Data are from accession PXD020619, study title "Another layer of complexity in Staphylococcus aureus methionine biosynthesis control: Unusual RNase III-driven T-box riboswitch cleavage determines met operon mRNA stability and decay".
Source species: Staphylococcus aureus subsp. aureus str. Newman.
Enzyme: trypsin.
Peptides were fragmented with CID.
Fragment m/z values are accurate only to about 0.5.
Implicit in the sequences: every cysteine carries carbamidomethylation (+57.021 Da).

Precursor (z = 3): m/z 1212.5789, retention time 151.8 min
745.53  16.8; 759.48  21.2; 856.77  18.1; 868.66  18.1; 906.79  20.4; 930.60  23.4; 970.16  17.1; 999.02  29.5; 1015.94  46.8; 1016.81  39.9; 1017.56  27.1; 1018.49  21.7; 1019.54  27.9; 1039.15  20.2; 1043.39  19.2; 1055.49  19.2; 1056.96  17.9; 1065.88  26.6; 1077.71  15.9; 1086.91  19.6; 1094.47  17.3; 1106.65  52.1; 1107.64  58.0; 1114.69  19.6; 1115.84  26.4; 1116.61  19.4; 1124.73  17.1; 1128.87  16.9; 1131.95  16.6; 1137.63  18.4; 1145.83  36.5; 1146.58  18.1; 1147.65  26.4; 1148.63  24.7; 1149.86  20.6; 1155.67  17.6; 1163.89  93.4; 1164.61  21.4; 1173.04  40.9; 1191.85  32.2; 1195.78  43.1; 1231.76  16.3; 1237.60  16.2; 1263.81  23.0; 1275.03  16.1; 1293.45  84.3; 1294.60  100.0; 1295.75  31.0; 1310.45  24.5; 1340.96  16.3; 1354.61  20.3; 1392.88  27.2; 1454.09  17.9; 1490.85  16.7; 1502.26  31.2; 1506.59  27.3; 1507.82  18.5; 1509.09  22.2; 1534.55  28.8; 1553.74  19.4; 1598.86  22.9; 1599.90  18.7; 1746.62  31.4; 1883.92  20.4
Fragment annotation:
930.60	y7
1293.45	y10
1506.59	y27 2+
1124.73	b11
1237.60	b12
1015.94	b19 2+
1115.84	b21 2+
1310.45	b24 2+
1106.65	b11-H2O or b21-H2O 2+
Sequences that fit: {"[+26.0157]-IKNENANAATALTDVTTQFVTIFESMDNEYMK": 0.30}